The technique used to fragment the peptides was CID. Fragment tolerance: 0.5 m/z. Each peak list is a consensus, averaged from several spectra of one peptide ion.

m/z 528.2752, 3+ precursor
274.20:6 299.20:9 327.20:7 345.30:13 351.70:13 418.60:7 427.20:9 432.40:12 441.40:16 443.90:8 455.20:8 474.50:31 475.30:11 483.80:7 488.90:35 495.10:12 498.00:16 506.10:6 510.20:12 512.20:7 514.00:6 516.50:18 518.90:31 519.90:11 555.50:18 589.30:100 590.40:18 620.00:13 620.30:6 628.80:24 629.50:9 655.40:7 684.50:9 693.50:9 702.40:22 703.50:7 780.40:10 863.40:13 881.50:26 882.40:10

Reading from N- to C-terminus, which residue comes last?
It is arginine (R).

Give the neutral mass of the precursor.
Take the m/z, subtract 1.00728, multiply what remains by 3, and you get 1581.804 Da.

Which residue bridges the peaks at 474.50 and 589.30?
Observed 114.80, residue mass 115.03, matched to aspartate (D).

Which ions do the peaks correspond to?
y2 +VR = 274.20, y3 +A = 345.30, y4 +E = 474.50, y5 +D = 589.30, y6 +I = 702.40, y6++ = 351.70, y9++ +DLT = 516.50, y11++ +KP = 628.80, b3 +YYK = 455.20, b6 +PDL = 780.40, b7 +T = 881.50, b7++ = 441.40, b8++ +I = 498.00, b9++ +D = 555.50, b11++ +EA = 655.40, b7-H2O++ = 432.40, b8-H2O++ = 488.90, a2 = 299.20, a3 = 427.20, b10++ or y11-H2O++ = 620.00, y5 isotope = 590.40, y6 isotope = 703.50, b7 isotope = 882.40

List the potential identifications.
YYKPDLTIDEAVR, very strong, 99%

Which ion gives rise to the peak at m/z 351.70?
m/z 351.70: y6++, the last 6 residues (IDEAVR), charge 2+.

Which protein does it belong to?
Probable proteasome subunit beta type-4 (SPAC31A2.04c, Q09720), residues 147 to 159.

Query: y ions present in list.
y2, y3, y4, y5, y6, y9 and y11.

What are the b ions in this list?
b3, b6, b7, b8, b9 and b11.